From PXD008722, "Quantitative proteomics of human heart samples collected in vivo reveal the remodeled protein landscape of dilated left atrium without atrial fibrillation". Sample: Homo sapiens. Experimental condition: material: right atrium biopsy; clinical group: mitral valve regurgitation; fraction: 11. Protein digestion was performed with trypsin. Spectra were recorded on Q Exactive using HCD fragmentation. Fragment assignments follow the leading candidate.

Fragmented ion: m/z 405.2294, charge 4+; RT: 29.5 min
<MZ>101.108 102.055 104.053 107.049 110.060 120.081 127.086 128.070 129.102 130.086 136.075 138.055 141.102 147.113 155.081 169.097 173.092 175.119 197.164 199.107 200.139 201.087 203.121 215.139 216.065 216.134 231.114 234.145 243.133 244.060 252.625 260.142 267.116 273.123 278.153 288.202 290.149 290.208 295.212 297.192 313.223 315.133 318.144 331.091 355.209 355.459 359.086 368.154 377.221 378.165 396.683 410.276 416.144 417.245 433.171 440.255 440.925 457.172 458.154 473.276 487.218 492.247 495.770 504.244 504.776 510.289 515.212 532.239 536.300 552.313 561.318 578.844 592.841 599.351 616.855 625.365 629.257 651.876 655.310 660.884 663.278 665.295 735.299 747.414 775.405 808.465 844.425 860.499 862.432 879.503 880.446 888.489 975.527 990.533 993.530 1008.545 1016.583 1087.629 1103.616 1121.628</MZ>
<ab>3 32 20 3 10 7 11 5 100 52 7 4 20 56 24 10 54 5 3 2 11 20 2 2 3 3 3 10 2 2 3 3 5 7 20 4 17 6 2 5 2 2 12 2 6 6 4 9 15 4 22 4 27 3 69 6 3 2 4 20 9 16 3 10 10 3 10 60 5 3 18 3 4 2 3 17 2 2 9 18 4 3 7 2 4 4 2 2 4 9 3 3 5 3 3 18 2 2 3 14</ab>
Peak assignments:
mz,ion
147.113,y1 +K
234.145,y2 +S
808.465,y7
879.503,y8 +A
440.255,y8++
1008.545,y9 +E
504.776,y9++
1121.628,y10 +I
561.318,y10++
625.365,y11++ +K
417.245,y11+++
660.884,y12++ +A
440.925,y12+++
473.276,y13+++ +P
355.209,y13++++
201.087,b2 +AE
129.102,y1-H2O
130.086,y1-NH3
216.134,y2-H2O
990.533,y9-H2O
495.770,y9-H2O++
1103.616,y10-H2O
552.313,y10-H2O++
616.855,y11-NH3++
651.876,y12-H2O++
173.092,a2
297.192,internal-PAK
313.223,internal-AKI
410.276,internal-PAKI
101.108,K immonium
102.055,E immonium
120.081,F immonium
355.459,y13++++ isotope
Ranked matches:
1) AEPAKIEAFRASLSK [confident, 99%]
Mods: none; Formula: C72H120N20O22; Calculated mass: 1616.8886 Da; Organism: Homo sapiens